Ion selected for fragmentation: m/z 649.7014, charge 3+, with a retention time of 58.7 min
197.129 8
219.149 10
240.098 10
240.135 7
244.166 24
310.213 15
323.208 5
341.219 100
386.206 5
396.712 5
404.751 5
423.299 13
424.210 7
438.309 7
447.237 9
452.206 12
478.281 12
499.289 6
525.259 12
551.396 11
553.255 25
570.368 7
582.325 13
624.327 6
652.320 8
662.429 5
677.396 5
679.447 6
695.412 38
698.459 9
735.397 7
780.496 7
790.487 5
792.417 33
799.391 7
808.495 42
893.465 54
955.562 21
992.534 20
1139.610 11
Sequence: [+42.0106]-SQKPVLLFVTGAWHPPK, probability 0.99
Mods: acetylation on the N-terminus | Elemental formula: C94H143N23O22 | Calculated monoisotopic mass: 1946.0778 Da | Precursor error: +2.3 ppm | Explained intensity: 81% | Order not fixed by the main ion series: S1-K3, P4-V5, A12-W13, P16-K17
Fragment annotation: 244.166 = y2; 341.219 = y3; 478.281 = y4; 735.397 = y6; 792.417 = y7; 396.712 = y7 2+; 893.465 = y8; 447.237 = y8 2+; 992.534 = y9; 1139.610 = y10; 386.206 = b3; 582.325 = b5; 695.412 = b6; 808.495 = b7; 404.751 = b7 2+; 955.562 = b8; 323.208 = y3-H2O; 240.098 = b2-H2O; 677.396 = b6-H2O; 790.487 = b7-H2O; 780.496 = a7; 197.129 = internal PV; 310.213 = internal PVL; 423.299 = internal PVLL; 438.309 = internal KPVL; 452.206 = internal GAWH; 570.368 = internal PVLLF

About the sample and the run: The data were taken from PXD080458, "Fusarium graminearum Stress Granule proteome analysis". Sample source (organism): Fusarium graminearum. Conditions of this sample: extract: stress granule-enriched fraction. Proteins were cut into peptides with trypsin. What were the spectra measured on? Q Exactive.